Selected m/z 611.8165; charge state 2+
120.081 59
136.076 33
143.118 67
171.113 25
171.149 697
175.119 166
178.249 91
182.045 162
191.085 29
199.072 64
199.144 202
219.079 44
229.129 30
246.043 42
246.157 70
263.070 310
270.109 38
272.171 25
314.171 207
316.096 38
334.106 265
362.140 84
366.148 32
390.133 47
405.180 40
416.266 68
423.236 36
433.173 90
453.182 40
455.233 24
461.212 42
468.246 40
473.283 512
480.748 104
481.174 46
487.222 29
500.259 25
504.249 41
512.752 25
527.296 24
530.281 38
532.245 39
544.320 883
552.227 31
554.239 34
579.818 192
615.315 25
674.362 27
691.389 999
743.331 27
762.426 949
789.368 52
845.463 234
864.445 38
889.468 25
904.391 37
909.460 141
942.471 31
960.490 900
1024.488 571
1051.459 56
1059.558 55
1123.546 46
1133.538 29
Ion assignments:
ion	m/z
y1 +R	175.119
y2 +A	246.157
y4 +GL	416.266
y5 +G	473.283
y6 +A	544.320
y7 +F	691.389
y8 +A	762.426
y9 +M(ox)	909.460
y9 2+	455.233
y10 +D	1024.488
y10 2+	512.752
b2 +VV	199.144
b3 +D	314.171
b4 +M(ox)	461.212
b5 +A	532.245
y2-NH3	229.129
y6-NH3	527.296
y7-NH3	674.362
y9-CH4SO	845.463
y9-CH4SO 2+	423.236
y10-CH4SO	960.490
y10-CH4SO 2+	480.748
y11-CH4SO	1059.558
b5-CH4SO	468.246
b6-CH4SO	615.315
b8-H2O	789.368
a2	171.149
a5	504.249
precursor-CH4SO 2+	579.818
internal GL-CO	143.118
internal GL	171.113
internal M(ox)A-CO	191.085
internal M(ox)A	219.079
internal DM(ox)	263.070
internal DM(ox)A	334.106
internal VDM(ox)	362.140
internal M(ox)AF	366.148
internal VDM(ox)A	433.173
internal DM(ox)AF	481.174
immonium F	120.081
Best hit: VVDM(ox)AFAGGLAR
Assignment confidence: almost certain, 99%
Also possible: none close
Modifications: oxidation on M4 | Precursor error: +0.7 ppm | Backbone bonds with an ion: 9 of 11 | Neutral mass: 1221.618 Da

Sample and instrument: Sample species: Moorella thermoacetica ATCC 39073. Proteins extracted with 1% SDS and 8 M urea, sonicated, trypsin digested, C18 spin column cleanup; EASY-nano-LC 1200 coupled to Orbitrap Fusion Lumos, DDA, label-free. Digestion was done with trypsin. Mass spectrometer: Orbitrap Fusion Lumos. Fragmentation method: HCD.